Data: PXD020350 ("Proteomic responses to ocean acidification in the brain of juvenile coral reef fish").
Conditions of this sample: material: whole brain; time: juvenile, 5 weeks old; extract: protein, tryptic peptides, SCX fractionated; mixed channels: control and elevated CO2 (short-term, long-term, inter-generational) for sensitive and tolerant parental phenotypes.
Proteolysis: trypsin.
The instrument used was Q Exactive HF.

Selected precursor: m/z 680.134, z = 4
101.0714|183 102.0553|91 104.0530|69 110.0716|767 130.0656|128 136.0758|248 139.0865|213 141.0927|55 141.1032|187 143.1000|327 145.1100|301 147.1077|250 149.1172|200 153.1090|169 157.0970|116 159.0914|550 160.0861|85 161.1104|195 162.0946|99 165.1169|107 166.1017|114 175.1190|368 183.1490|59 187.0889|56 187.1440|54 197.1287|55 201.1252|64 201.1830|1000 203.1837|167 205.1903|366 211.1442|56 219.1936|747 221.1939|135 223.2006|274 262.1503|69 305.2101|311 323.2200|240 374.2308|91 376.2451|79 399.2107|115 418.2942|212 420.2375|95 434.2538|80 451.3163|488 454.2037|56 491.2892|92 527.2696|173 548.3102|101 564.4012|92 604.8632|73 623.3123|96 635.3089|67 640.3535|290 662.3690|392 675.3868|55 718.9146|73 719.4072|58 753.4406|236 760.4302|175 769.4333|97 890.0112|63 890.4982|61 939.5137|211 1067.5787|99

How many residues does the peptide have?
It contains 17 residues.

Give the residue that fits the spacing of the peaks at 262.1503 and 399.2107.
The interval measures 137.0604 and matches histidine (H), residue mass 137.0589.

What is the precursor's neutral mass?
That works out to 2716.507 Da: (m/z − 1.00728) × 4.

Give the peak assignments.
175.12  y1
262.15  y2
399.21  y3
527.27  y4
640.35  y5
753.44  y6
939.51  y7
1067.58  y8
434.25  b1
491.29  b3²⁺
548.31  b4²⁺
604.86  b5²⁺
662.37  b6²⁺
718.91  b7²⁺
769.43  b8²⁺
890.01  b10²⁺
760.43  b8-H2O²⁺
101.07  imm Q
102.06  imm E
110.07  imm H
159.09  imm W
305.21  tag ion

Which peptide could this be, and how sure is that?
{"(+304.21)-EK(+304.21)DNIDITLQWLIQHSR": "confident, 99%"}

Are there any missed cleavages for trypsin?
Missed sites: 1, after K2.